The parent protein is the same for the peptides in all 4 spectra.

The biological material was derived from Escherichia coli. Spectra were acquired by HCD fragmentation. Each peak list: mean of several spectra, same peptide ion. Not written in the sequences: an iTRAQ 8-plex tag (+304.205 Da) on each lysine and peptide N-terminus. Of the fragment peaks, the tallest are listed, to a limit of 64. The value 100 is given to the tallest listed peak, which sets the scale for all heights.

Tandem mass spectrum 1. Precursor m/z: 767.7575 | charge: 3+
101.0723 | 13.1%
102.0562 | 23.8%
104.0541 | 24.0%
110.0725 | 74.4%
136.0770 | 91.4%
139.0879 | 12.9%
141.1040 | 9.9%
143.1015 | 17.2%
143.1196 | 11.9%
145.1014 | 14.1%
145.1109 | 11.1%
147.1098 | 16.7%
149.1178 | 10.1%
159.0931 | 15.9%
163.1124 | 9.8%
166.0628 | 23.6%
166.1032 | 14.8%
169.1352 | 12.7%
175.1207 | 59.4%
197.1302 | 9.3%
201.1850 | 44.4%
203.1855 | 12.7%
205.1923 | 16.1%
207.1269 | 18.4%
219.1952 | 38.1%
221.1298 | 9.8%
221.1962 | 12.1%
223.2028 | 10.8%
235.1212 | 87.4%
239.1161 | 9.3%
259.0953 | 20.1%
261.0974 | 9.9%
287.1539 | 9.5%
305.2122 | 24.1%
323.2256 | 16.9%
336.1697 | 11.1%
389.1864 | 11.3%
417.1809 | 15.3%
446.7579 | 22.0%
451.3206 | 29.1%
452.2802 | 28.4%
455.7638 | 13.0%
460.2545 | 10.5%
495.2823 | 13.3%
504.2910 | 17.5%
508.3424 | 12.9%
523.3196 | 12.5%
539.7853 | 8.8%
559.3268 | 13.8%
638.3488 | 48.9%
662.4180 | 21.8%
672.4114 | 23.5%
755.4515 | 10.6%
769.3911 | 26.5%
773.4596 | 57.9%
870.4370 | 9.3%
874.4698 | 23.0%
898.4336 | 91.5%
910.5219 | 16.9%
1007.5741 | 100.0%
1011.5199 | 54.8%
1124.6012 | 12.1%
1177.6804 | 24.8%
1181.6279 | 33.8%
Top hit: FADMELIGIPHTIVLGDR - very high
Peak annotations:
- y(9), 1007.5741
- b(5), 898.4336
- internal PH, 235.1212
- H immonium, 110.0725
- y(1), 175.1207
- y(7), 773.4596
- b(6), 1011.5199
- b(3), 638.3488
- b(8), 1181.6279
- b(1), 452.2802
- b(4), 769.3911
- y(11), 1177.6804
- tag ion, 305.2122
- M immonium, 104.0541
- E immonium, 102.0562
- y(6), 672.4114
- y(8)-H2O++, 446.7579
- internal PH-CO, 207.1269
- y(9)++, 504.2910
- y(8), 910.5219
- y(5), 559.3268
- y(9)-H2O++, 495.2823
- y(8)++, 455.7638
- b(2), 523.3196
- b(7), 1124.6012
- internal PHT, 336.1697
- y(7)-H2O, 755.4515
- y(4), 460.2545
- internal ME, 261.0974
- a(5), 870.4370
- internal HT, 239.1161

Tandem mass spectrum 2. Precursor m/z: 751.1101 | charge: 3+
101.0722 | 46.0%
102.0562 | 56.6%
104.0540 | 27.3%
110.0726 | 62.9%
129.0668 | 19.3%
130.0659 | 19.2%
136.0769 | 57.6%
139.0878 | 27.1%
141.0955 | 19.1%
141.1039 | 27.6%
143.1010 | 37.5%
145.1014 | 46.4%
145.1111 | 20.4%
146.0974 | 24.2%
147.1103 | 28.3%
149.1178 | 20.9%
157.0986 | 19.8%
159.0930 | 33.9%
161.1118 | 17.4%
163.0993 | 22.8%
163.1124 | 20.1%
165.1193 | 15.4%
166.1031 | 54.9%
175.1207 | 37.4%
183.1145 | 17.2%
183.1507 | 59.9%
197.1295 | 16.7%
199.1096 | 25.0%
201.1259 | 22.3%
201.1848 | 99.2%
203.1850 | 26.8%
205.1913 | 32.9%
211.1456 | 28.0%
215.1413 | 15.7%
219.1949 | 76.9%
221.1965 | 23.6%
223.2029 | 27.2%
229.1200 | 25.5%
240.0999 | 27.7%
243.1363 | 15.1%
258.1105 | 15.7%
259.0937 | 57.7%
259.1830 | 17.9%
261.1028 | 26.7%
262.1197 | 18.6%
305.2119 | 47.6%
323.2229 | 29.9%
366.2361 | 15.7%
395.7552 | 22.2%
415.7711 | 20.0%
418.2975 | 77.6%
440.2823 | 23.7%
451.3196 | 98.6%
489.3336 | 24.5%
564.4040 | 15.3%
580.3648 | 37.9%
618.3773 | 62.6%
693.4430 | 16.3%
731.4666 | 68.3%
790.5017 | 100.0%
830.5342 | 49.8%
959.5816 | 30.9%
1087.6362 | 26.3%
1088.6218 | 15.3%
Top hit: IAELVEQFNLPIEK - very high
Peak annotations:
- y(4), 790.5017
- y(1), 451.3196
- b(1), 418.2975
- b(4), 731.4666
- b(3), 618.3773
- E immonium, 102.0562
- b(5), 830.5342
- tag ion, 305.2119
- Q immonium, 101.0722
- y(2), 580.3648
- b(6), 959.5816
- b(7), 1087.6362
- b(2), 489.3336
- y(4)++, 395.7552
- y(3), 693.4430
- b(7) isotope, 1088.6218

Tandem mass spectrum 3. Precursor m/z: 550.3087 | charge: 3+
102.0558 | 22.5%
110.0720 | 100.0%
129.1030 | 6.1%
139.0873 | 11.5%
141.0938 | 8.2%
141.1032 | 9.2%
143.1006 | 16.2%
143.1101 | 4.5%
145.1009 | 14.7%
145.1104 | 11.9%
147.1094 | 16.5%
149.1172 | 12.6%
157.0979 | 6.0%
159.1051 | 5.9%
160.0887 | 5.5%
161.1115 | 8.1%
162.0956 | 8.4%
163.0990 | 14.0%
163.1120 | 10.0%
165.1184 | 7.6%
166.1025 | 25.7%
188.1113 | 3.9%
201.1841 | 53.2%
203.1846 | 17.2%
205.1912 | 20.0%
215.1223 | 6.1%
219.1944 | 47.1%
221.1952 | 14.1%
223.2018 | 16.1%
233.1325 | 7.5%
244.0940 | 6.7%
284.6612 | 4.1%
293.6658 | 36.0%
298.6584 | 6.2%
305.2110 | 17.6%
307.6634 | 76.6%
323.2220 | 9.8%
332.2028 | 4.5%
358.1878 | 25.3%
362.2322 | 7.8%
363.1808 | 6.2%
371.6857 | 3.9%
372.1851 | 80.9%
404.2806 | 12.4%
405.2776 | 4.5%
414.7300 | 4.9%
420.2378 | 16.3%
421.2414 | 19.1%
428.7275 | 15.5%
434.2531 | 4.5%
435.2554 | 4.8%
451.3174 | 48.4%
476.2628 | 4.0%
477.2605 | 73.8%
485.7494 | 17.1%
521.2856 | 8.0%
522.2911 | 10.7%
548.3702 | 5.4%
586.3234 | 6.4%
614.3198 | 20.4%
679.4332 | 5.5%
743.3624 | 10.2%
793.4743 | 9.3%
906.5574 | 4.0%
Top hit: GDHELNEVK - very high
Peak annotations:
- H immonium, 110.0720
- b(4)++, 372.1851
- b(3)++, 307.6634
- b(2), 477.2605
- y(1), 451.3174
- E immonium, 102.0558
- b(3), 614.3198
- tag ion, 305.2110
- b(6)++, 485.7494
- b(5)++, 428.7275
- b(4), 743.3624
- y(4), 793.4743
- b(1), 362.2322
- internal NE, 244.0940
- a(3), 586.3234
- b(3)-H2O++, 298.6584
- b(4)-H2O++, 363.1808
- y(3), 679.4332
- y(5), 906.5574

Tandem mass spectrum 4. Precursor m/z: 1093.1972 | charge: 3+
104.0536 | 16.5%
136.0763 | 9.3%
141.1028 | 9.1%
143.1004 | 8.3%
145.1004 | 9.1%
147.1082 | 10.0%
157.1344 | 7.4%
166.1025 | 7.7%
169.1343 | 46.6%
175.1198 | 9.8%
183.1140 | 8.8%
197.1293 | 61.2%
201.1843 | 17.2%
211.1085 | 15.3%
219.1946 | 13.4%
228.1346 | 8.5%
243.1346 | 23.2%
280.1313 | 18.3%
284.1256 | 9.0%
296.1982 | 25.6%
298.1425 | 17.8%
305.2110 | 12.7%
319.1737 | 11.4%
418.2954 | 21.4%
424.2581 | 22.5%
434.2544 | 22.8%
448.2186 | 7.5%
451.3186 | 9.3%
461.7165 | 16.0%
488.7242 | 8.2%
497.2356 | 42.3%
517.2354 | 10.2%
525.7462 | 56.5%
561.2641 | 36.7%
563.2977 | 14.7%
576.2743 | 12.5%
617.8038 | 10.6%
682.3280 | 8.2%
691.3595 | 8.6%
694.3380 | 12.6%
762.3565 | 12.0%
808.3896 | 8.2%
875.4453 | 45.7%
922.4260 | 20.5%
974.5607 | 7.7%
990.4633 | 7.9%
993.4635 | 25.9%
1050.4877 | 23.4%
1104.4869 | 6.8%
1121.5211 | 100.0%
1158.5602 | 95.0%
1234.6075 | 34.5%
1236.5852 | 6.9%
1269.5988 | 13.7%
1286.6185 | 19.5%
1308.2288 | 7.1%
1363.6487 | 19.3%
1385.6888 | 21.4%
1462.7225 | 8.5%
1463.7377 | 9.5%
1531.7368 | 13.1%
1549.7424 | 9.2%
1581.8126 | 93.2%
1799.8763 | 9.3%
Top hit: EEMNNAGAIEVSM(ox)PVVQPADLWQESGR - very high
Peak annotations:
- b(8), 1121.5211
- y(10), 1158.5602
- y(14), 1581.8126
- internal PV, 197.1293
- internal PV-CO, 169.1343
- y(7), 875.4453
- b(9), 1234.6075
- b(6), 993.4635
- internal PVV, 296.1982
- b(7), 1050.4877
- internal IE, 243.1346
- b(1), 434.2544
- internal PVVQ, 424.2581
- y(12), 1385.6888
- b(5), 922.4260
- y(11), 1286.6185
- b(10), 1363.6487
- y(5)-NH3++, 280.1313
- M immonium, 104.0536
- b(2), 563.2977
- y(11)-NH3, 1269.5988
- b(12)-H2O, 1531.7368
- tag ion, 305.2110
- b(3), 694.3380
- y(5), 576.2743
- y(6), 762.3565
- y(3), 319.1737
- y(1), 175.1198
- b(11) isotope, 1463.7377
- b(12), 1549.7424
- internal PAD, 284.1256
- internal VQ, 228.1346
- b(11), 1462.7225
- b(4), 808.3896
- y(8), 990.4633
- y(4), 448.2186
- b(8)-NH3, 1104.4869

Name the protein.
Proline--tRNA ligase (proS, P16659).

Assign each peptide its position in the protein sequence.
EEMNNAGAIEVSMPVVQPADLWQESGR (59-85), IAELVEQFNLPIEK (263-276), GDHELNEVK (300-308), FADMELIGIPHTIVLGDR (520-537).

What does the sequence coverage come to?
The coverage comes to 68 of 572 residues, or 12%.